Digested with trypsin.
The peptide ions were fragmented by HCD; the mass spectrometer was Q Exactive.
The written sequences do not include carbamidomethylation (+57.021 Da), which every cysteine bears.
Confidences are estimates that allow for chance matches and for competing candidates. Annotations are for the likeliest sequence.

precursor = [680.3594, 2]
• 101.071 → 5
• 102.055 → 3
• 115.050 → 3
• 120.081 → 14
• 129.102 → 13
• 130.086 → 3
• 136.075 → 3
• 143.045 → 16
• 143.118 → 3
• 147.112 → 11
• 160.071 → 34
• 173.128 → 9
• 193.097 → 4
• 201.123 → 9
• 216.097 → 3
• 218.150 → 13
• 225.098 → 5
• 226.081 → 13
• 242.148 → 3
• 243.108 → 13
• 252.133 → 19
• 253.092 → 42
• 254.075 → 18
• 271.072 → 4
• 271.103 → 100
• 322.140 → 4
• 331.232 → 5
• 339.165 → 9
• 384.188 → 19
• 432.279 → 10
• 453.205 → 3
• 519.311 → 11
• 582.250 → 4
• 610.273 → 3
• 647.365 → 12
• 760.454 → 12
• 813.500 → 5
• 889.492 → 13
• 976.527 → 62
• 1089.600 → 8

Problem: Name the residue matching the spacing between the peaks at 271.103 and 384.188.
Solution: The gap is 113.085, which matches leucine or isoleucine (L/I), residue mass 113.084.

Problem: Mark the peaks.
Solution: 147.112 (y1 +K); 218.150 (y2 +A); 331.232 (y3 +I); 432.279 (y4 +T); 519.311 (y5 +S); 647.365 (y6 +Q); 760.454 (y7 +L); 889.492 (y8 +E); 976.527 (y9 +S); 143.045 (b1 +(+27.99)-N); 271.103 (b2 +Q); 384.188 (b3 +I); 129.102 (y1-H2O); 130.086 (y1-NH3); 201.123 (y2-NH3); 253.092 (b2-H2O); 254.075 (b2-NH3); 453.205 (b4-H2O); 582.250 (b5-H2O); 115.050 (a1); 243.108 (a2); 216.097 (internal-QS); 242.148 (internal-QI); 101.071 (imm. Q); 102.055 (imm. E)

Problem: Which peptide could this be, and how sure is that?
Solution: (+27.99)-NQISELQSTIAK [fairly confident]

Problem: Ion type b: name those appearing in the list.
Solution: b1, b2 and b3.

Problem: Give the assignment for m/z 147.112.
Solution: What appears at m/z 147.112 is y1, namely the last residue (K), charge 1+.

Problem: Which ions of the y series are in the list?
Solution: y1, y2, y3, y4, y5, y6, y7, y8 and y9.